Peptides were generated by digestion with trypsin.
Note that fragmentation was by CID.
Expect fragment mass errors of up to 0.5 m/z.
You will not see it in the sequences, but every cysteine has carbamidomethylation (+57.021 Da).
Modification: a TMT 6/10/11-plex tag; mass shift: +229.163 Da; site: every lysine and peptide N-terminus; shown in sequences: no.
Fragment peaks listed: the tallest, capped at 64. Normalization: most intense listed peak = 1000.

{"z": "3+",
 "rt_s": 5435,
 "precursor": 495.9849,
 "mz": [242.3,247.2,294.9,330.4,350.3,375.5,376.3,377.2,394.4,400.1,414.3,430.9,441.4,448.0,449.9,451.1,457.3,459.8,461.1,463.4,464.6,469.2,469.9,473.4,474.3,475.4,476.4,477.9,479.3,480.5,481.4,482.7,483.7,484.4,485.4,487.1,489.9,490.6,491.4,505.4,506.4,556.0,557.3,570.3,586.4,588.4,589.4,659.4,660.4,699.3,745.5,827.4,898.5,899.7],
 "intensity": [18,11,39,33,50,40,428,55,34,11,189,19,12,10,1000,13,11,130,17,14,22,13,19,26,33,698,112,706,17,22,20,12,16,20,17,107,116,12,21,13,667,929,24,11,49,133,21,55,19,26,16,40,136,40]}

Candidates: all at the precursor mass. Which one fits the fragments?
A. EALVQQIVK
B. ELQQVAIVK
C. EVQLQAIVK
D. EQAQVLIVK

Option C: EVQLQAIVK.

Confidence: 0.99
Fragment matches:
b6++ 449.9
b8++ 556.0
y2+ 475.4
b7++ 506.4
y1+ 376.3
b5++ 414.3
b6+ 898.5
y3+ 588.4
prec-H2O+++ 489.9
y2+ 13C 476.4
y4+ 659.4
y1+ 13C 377.2
b4++ 350.3
b3+ 586.4
b5+ 827.4
y3++ 294.9
y5++ 394.4
y4++ 330.4
b4+ 699.3
y3+ 13C 589.4
y4+ 13C 660.4